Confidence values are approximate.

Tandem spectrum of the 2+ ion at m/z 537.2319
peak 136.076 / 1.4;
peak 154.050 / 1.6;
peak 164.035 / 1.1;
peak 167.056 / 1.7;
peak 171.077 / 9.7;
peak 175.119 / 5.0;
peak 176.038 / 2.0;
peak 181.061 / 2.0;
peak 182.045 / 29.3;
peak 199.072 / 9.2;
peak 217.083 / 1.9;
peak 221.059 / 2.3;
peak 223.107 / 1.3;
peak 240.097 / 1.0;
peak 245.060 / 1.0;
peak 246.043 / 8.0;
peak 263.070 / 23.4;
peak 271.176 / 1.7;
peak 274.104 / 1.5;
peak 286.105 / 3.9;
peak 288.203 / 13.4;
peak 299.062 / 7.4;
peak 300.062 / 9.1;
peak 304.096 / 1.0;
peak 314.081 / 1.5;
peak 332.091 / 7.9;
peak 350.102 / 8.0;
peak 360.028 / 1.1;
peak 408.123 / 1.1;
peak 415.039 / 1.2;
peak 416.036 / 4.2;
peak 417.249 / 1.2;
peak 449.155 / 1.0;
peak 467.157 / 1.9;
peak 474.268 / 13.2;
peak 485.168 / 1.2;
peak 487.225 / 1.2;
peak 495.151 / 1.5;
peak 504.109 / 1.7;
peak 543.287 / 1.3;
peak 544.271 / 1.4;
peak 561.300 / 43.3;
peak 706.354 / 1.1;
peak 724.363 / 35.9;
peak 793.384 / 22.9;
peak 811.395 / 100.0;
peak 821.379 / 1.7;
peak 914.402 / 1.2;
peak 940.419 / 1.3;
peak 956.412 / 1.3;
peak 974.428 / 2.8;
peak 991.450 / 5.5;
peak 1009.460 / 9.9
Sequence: DM[Oxidation]SYSGELR (confident)
Modified residues: oxidation on M2
Formula: C43H68N12O18S
Theoretical neutral mass: 1072.4495 Da
Cleavages seen: 7 of 8
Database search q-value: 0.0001
Protein: Inosine-5'-monophosphate dehydrogenase (LOC113508532, A0A7E5X472)
Protein's organism: Trichoplusia ni
Observed mass: 1072.449 Da
Stretches of unproven order: D1-M2
Peak assignments: imm(Y) 136.076, y1 175.119, b2-CH4SO 199.072, b2-H2O 245.060, b2 263.070, y2-NH3 271.176, internal SGE 274.104, b3-CH4SO 286.105, y2 288.203, b3-H2O 332.091, b3 350.102, y3 417.249, y4 474.268, internal M[Oxidation]SYS 485.168, b4-H2O 495.151, y5-H2O 543.287, y5-NH3 544.271, y5 561.300, y6-H2O 706.354, y6 724.363, y7-H2O 793.384, y7 811.395, y8-H2O 940.419

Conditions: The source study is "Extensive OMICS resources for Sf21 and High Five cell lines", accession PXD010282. The study's record names Spodoptera frugiperda and Trichoplusia ni. Recorded for this sample: strain: High Five; material: cells; extract: tryptic peptides, high pH reversed-phase prefractionated; method: MaxQuant Andromeda peak list, HCD FTMS. Proteolytic enzyme: trypsin. Fragment m/z values are singly charged equivalents where a charge could be assigned, and as recorded otherwise.